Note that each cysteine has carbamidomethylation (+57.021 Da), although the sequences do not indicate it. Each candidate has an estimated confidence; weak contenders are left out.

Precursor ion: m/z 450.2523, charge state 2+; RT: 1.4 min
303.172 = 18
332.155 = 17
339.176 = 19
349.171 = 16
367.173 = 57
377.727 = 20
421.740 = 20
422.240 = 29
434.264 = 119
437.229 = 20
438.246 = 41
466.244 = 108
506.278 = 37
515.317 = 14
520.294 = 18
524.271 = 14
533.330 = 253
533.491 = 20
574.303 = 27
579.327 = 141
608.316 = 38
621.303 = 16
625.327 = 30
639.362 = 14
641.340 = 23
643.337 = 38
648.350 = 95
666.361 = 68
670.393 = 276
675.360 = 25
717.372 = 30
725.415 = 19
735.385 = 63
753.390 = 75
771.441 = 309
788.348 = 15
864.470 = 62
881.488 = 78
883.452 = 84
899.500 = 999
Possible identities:
1) GATHVLSSK (confidence 0.99)
Modified residues: none
Monoisotopic mass: 898.4872 Da
Backbone bonds with an ion: 8 of 8
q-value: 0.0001
Order taken from the database: none
Peaks accounted for: p (899.50), y7 (771.44), y6 (670.39), y5 (533.33), b6 (579.33), y4 (434.26), b5 (466.24), b7-H2O (648.35), b8 (753.39), b7 (666.36), b8-H2O (735.39), b4 (367.17), a5 (438.25), y8(2+) (421.74), y3-H2O (303.17), y5-H2O (515.32)

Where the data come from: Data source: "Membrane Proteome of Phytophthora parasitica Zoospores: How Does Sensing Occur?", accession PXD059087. The sample analysed here came from Phytophthora nicotianae. The sample: material: zoospore flagella membrane fraction; time: zoospore stage; medium: V8 liquid medium, then 2% water agar for 7 days, zoospores released in water; extract: membrane-enriched (Mem-PER), SDS-PAGE gel band in-gel tryptic digest. The digestion used trypsin. Instrument used: timsTOF Pro.